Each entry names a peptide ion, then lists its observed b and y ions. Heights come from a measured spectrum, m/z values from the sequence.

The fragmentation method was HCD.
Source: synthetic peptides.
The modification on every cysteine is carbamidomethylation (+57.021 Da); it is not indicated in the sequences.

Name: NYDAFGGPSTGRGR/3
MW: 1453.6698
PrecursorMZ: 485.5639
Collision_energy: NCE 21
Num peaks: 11
278.114 14 b2
365.701 1 y7^2+
393.140 5 b3
394.212 3 y8^2+
422.723 22 y9^2+
464.178 3 b4
496.257 22 y10^2+
531.776 27 y11^2+
589.289 100 y12^2+
611.246 1 b5
670.821 11 y13^2+

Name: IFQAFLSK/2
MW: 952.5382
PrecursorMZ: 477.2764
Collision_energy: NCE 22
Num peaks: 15
147.113 3 y1
234.145 8 y2
261.160 60 b2
347.200 4 y6^2+
347.229 2 y3
389.218 11 b3
420.734 22 y7^2+
460.255 4 b4
494.297 9 y4
565.334 31 y5
607.324 2 b5
693.393 100 y6
720.408 1 b6
807.440 1 b7
840.461 36 y7

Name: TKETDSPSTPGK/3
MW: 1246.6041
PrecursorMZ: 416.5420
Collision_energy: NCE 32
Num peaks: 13
147.113 20 y1
204.134 19 y2
230.150 11 b2
293.663 34 y6^2+
301.187 100 y3
359.193 11 b3
402.235 17 y4
460.240 4 b4
474.219 4 b9^2+
489.267 18 y5
575.267 12 b5
586.320 20 y6
662.299 14 b6

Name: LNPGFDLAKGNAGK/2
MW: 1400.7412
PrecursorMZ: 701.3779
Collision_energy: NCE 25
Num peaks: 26
147.113 1 y1
204.134 1 y2
228.134 6 b2
275.171 1 y3
325.187 1 b3
382.208 1 b4
389.214 1 y4
446.236 2 y5
510.777 1 y10^2+
529.277 1 b5
539.288 1 y11^2+
574.331 1 y6
587.814 100 y12^2+
644.304 1 b6
644.836 8 y13^2+
645.368 2 y7
757.388 1 b7
758.452 2 y8
828.425 1 b8
873.479 3 y9
1020.547 2 y10
1077.569 2 y11
1127.584 1 b11
1174.621 12 y12
1198.621 1 b12
1255.643 1 b13

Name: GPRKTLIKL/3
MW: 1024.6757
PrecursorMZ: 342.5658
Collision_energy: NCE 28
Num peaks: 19
132.102 49 y1
155.081 6 b2
187.144 23 y3^2+
220.142 16 b4^2+
243.686 8 y4^2+
260.197 93 y2
270.666 36 b5^2+
311.183 18 b3
327.208 23 b6^2+
373.281 44 y3
383.750 28 b7^2+
436.308 6 y7^2+
439.278 100 b4
447.798 32 b8^2+
484.834 4 y8^2+
486.365 27 y4
540.325 20 b5
653.409 54 b6
766.493 59 b7

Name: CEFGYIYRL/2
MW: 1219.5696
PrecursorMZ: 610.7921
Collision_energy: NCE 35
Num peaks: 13
132.102 1 y1
288.203 6 y2
290.081 52 b2
437.149 10 b3
451.266 24 y3
494.170 3 b4
545.245 2 b8^2+
564.350 27 y4
657.234 1 b5
727.414 20 y5
784.435 81 y6
931.504 100 y7
1060.546 11 y8

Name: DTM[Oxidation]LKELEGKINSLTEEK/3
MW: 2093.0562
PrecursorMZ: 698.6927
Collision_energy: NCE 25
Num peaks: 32
147.113 41 y1
217.082 18 b2
276.155 58 y2
364.117 21 b3
405.198 6 y3
467.248 14 y8^2+
477.201 12 b4
488.736 6 b8^2+
506.246 17 y4
531.295 14 y9^2+
559.806 100 y10^2+
581.295 20 b10^2+
619.330 17 y5
637.837 50 b11^2+
680.870 32 y12^2+
694.858 18 b12^2+
706.362 33 y6
734.339 15 b6
745.391 19 y13^2+
794.916 8 b14^2+
809.438 35 y14^2+
820.405 75 y7
845.440 12 b15^2+
847.423 16 b7
865.980 29 y15^2+
909.961 38 b16^2+
933.489 61 y8
939.498 10 y16^2+
974.483 15 b17^2+
976.466 36 b8
1033.487 10 b9
1161.582 9 b10

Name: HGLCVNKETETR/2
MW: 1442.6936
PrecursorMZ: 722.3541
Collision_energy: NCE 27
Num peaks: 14
175.119 13 y1
195.088 36 b2
276.167 30 y2
308.172 24 b3
468.202 16 b4
506.257 13 y4
625.314 27 y10^2+
653.825 100 y11^2+
681.314 14 b6
877.437 31 y7
1136.536 48 y9
1168.542 32 b10
1249.620 24 y10
1306.642 23 y11

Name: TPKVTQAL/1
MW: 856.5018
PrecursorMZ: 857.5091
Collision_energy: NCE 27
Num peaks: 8
199.108 6 b2
327.203 35 b3
426.271 100 b4
527.319 44 b5
655.377 61 b6
659.409 48 y6
726.414 85 b7
756.461 13 y7